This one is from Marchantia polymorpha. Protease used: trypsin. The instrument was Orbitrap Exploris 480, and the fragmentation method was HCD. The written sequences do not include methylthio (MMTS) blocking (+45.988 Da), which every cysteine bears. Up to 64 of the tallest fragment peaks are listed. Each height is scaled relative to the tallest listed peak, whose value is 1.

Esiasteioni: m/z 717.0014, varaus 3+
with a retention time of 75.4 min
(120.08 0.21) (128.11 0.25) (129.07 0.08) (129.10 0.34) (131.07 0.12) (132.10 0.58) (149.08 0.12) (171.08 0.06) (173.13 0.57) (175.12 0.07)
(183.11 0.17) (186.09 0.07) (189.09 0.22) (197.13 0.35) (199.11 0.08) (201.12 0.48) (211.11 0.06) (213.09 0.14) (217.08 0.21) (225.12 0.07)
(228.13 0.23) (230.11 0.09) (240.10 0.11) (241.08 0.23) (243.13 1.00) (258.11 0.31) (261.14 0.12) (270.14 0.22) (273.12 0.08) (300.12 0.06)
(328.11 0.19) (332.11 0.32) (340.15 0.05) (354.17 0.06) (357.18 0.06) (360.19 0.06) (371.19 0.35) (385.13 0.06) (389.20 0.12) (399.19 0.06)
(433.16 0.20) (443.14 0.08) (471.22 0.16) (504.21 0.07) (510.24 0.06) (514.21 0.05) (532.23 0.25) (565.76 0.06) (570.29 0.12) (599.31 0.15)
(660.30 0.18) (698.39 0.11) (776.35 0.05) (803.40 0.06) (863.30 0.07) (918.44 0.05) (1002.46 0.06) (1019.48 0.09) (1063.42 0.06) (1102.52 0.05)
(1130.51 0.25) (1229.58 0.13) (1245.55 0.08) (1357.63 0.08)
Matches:
- VTSEDPDDGFKPTSGQVQEL (90%)
Monoisotopic mass: 2147.9859 Da
Intensity explained: 68%
Cleavages seen: 6 of 19
Species: Marchantia polymorpha
Neutral mass: 2147.982 Da
Termini: one end was not made by the enzyme
Residues whose order the peaks leave open: V1-T2, S3-D5, P6-F10, K11-V17
Peak annotations: imm F = 120.08; y1 = 132.10; internal-TS-H2O = 171.08; a2 = 173.13; b2-H2O = 183.11; internal-GQ = 186.09; internal-TS = 189.09; internal-PT = 199.11; b2 = 201.12; internal-DP = 213.09; internal-SE = 217.08; internal-QV = 228.13; internal-QE-CO = 230.11; internal-QE-H2O = 240.10; y2-H2O = 243.13; internal-QE = 258.11; y2 = 261.14; b3-H2O = 270.14; internal-SGQ = 273.12; internal-DPD = 328.11; internal-SED = 332.11; internal-VQE = 357.18; y3-H2O = 371.19; internal-PDDG = 385.13; y3 = 389.20; b4-H2O = 399.19; internal-TSED = 433.16; internal-DPDD = 443.14; internal-PTSGQ = 471.22; b5-H2O = 514.21; b5 = 532.23; internal-PTSGQV = 570.29; internal-PDDGFK = 660.30; b10 = 1063.42